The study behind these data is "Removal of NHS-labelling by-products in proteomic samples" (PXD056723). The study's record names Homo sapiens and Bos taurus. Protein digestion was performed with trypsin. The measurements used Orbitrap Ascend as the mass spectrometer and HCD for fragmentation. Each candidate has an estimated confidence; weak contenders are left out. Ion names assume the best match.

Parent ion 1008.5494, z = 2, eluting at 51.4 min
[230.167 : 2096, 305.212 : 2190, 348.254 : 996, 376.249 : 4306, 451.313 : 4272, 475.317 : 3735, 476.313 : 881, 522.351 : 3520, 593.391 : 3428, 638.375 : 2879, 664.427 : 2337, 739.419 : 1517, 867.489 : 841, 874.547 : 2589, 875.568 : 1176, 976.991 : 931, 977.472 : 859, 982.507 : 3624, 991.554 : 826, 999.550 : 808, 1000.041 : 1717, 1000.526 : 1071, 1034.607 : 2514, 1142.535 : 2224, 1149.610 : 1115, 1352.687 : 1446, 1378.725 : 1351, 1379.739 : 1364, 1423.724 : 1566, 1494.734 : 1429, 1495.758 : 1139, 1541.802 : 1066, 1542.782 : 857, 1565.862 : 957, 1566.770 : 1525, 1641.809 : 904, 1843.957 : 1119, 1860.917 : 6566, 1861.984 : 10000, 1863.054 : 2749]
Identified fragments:
ion	m/z
y1 +K(tmtpro)	451.313
y2 +A	522.351
y3 +A	593.391
y4 +A	664.427
y6 +PL	874.547
y7 +C(cam)	1034.607
y8 +D	1149.610
y10 +TQ	1378.725
y11 +Y	1541.802
b1 +(tmtpro)-A	376.249
b2 +V	475.317
b3 +Y	638.375
b4 +T	739.419
b5 +Q	867.489
b6 +D	982.507
b7 +C(cam)	1142.535
b9 +PL	1352.687
b10 +A	1423.724
b11 +A	1494.734
a1	348.254
parent-H2O^2	999.550
parent-NH3^2	1000.041
tag ion	305.212
y10 isotope	1379.739
Best match: (tmtpro)-AVYTQDC(cam)PLAAAK(tmtpro)
How sure: almost certain
Modifications: a TMTpro tag on the N-terminus, carbamidomethylation on C7 and a TMTpro tag on K13
Chemical formula: C77[13C]14H148N18[15N]4O26S
Precursor mass error: -8.2 ppm
Share of listed intensity explained: 61%
Backbone bonds with an ion: 11 of 12
Source protein: Alanine--tRNA ligase, cytoplasmic (AARS1, P49588)
Observed mass: 2015.084 Da
Residues whose order the peaks leave open: P8-L9